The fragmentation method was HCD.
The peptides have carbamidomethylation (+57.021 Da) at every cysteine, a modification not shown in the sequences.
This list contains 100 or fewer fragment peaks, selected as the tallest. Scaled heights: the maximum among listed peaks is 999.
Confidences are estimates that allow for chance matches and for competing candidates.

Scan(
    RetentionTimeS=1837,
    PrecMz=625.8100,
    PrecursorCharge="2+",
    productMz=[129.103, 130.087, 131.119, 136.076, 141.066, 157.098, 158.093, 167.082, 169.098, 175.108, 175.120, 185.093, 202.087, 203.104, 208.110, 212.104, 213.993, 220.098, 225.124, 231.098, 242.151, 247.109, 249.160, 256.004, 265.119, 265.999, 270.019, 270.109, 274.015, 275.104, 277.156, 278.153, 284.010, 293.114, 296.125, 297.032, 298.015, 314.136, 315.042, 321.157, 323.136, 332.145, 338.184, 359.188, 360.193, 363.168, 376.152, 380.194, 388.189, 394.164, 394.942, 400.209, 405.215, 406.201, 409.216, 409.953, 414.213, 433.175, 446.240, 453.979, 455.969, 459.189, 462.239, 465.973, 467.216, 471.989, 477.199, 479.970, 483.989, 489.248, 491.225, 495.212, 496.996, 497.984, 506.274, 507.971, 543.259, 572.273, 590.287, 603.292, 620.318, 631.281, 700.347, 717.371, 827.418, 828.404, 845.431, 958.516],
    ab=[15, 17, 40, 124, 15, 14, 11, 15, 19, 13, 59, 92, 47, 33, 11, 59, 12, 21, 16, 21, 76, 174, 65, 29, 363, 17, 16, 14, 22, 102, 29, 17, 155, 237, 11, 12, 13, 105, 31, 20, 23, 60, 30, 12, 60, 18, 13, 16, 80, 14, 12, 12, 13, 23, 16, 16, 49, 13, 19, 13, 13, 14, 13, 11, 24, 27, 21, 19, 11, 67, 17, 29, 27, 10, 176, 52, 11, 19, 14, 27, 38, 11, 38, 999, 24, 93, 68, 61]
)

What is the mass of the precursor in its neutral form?
1249.605 Da, found by subtracting 1.00728 from the m/z and multiplying the difference by 2.

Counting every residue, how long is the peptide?
The peptide has 10 residues.

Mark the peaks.
136.076 imm. Y | 158.093 y1-NH3 | 169.098 internal PA | 175.120 y1 | 212.104 internal PN | 242.151 internal LQ | 249.160 internal YL-CO | 265.119 a2 | 275.104 b2-H2O | 277.156 internal YL | 293.114 b2 | 321.157 y2-NH3 | 338.184 y2 | 359.188 y6²⁺ | 380.194 internal PNPA | 388.189 b3-H2O | 405.215 internal YLQ | 406.201 b3 | 409.216 y3 | 489.248 y4-NH3 | 506.274 y4 | 543.259 internal PNPAY | 603.292 y5-NH3 | 620.318 y5 | 700.347 y6-NH3 | 717.371 y6 | 828.404 y7-NH3 | 845.431 y7 | 958.516 y8

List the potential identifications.
EYLQPNPAYR (confidence 90%)

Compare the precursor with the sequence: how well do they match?
Error in ppm: -2.9 (calculated m/z 625.8118).

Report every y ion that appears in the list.
y1, y2, y3, y4, y5, y6, y7 and y8.

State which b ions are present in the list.
b2 and b3.